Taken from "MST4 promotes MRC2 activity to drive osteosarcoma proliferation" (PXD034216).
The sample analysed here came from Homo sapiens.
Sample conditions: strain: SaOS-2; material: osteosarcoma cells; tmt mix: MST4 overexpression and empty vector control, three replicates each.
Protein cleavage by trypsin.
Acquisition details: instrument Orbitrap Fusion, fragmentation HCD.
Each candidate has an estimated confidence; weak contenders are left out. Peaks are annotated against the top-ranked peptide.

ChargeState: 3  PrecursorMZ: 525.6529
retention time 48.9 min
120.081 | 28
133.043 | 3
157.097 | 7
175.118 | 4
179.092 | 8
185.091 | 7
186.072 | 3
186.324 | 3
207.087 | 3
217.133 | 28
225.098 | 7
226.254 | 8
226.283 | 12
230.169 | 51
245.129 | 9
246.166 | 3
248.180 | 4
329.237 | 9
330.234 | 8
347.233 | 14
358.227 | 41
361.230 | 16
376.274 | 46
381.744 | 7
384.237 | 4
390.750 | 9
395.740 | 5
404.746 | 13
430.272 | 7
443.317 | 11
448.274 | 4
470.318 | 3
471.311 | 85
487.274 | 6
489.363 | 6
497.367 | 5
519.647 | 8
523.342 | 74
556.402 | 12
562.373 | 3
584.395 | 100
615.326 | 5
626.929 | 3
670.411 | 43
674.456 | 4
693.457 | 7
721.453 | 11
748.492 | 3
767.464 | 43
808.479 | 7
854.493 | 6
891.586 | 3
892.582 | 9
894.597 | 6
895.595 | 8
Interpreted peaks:
F immonium: 120.081
SP-CO internal: 157.097
SP internal: 185.091
HS-H2O internal: 207.087
PF-CO internal: 217.133
HS internal: 225.098
intact tag: 230.169
PF internal: 245.129
a1: 330.234
b1: 358.227
b4^2+: 361.230
y1: 376.274
y4^2+: 384.237
b5-H2O^2+: 395.740
b5^2+: 404.746
a2: 443.317
b2: 471.311
y6-H2O^2+: 487.274
parent-H2O^3+: 519.647
y2: 523.342
a3: 556.402
b3: 584.395
y3: 670.411
a4: 693.457
b4: 721.453
y4: 767.464
b5: 808.479
y5: 854.493
Leading candidate: (tmt)-QLLHSPFFK(tmt)
Probability correct: 99%
Mods: a TMT 6/10/11-plex tag on the N-terminus and a TMT 6/10/11-plex tag on K9 | Calculated monoisotopic mass: 1573.9386 Da | Source protein: E3 ubiquitin-protein ligase HERC2 (HERC2, O95714) | Location: 3840-3848 | Species: Homo sapiens | Measured neutral mass: 1573.937 Da | Residues whose order the peaks leave open: none